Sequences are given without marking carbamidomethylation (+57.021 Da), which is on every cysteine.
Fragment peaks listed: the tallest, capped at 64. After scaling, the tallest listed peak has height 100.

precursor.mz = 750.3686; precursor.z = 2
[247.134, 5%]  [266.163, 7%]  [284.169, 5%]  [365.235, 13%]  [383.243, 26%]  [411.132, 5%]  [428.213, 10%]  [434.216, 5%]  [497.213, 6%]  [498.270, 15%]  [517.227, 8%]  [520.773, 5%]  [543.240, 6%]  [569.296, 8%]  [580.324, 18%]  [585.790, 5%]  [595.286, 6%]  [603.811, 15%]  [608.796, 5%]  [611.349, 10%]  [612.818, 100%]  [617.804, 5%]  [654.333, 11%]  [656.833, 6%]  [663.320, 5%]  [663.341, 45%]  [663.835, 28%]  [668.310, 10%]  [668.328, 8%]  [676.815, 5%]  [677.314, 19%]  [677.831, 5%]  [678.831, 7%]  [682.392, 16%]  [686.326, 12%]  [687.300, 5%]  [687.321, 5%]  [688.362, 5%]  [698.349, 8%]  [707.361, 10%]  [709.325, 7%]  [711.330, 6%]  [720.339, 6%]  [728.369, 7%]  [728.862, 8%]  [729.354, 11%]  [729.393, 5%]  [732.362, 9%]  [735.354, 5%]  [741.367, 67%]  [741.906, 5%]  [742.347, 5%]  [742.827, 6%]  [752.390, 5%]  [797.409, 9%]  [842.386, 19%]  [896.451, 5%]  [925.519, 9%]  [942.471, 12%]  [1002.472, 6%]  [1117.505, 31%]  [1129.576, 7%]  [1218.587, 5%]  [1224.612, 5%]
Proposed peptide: SSTPSDKDALDVHK
How sure: 0.99
Error: -2.5 ppm; Backbone bonds with an ion: 11 of 13; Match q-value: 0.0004; Precursor neutral mass: 1498.723 Da; Order not fixed by the main ion series: P4-S5
Peak identities:
- y2 +HK, 284.17
- y3 +V, 383.24
- y4 +D, 498.27
- y5 +L, 611.35
- y6 +A, 682.39
- y7 +D, 797.41
- y8 +K, 925.52
- y9^2 +D, 520.77
- y11 +PS, 1224.61
- y11^2, 612.82
- y12^2 +T, 663.34
- b10, 1002.47
- b11 +D, 1117.51
- b12^2 +V, 608.80
- b13^2 +H, 677.31
- y2-H2O, 266.16
- y11-H2O^2, 603.81
- y12-H2O^2, 654.33
- y13-NH3^2, 698.35
- b13-H2O^2, 668.31
- p-H2O^2, 741.37
- PSDK internal, 428.21
- PSDKD internal, 543.24

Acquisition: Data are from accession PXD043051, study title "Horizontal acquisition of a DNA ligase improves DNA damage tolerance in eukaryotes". In terms of species, the sample is from Adineta vaga. Conditions of this sample: material: whole animal soluble protein extract. Digestion: trypsin. Acquisition was done on timsTOF Pro.